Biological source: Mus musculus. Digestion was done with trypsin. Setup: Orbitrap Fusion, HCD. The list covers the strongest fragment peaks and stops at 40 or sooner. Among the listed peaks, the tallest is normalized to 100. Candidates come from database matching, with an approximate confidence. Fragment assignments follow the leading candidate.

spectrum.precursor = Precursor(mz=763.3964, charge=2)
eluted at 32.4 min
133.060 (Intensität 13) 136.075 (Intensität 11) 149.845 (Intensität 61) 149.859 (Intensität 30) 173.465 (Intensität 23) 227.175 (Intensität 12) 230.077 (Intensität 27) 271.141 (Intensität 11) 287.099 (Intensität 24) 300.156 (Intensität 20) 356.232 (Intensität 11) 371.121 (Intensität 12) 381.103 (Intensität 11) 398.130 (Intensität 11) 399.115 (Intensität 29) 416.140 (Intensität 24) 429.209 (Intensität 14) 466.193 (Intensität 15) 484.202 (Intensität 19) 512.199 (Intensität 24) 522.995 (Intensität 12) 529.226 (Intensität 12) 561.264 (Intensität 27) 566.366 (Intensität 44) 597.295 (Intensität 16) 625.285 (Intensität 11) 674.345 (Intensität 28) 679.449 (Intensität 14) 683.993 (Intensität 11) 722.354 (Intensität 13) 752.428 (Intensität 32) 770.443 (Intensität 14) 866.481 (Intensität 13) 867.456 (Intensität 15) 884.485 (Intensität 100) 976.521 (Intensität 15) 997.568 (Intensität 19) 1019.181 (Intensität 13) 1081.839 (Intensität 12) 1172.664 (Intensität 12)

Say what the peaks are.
{"133.06": "y(1) +N", "561.26": "y(4) +K(gg)GE", "674.35": "y(5) +L", "884.49": "y(7) +PI", "997.57": "y(8) +L", "230.08": "b(2) +DN", "287.10": "b(3) +G", "416.14": "b(4) +E", "529.23": "b(5) +L", "866.48": "y(7)-H2O", "867.46": "y(7)-NH3", "398.13": "b(4)-H2O", "399.12": "b(4)-NH3", "512.20": "b(5)-NH3", "625.29": "b(6)-NH3", "227.18": "int. LL", "300.16": "int. GEL", "356.23": "int. LK(gg)", "429.21": "int. K(gg)GE", "566.37": "int. PILK(gg)", "752.43": "int. PILK(gg)GE"}

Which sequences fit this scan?
1) DNGELLPILK(gg)GEN (prob. 99%)

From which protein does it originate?
Glutaredoxin-3 (Glrx3, Q9CQM9), residues 325 to 337.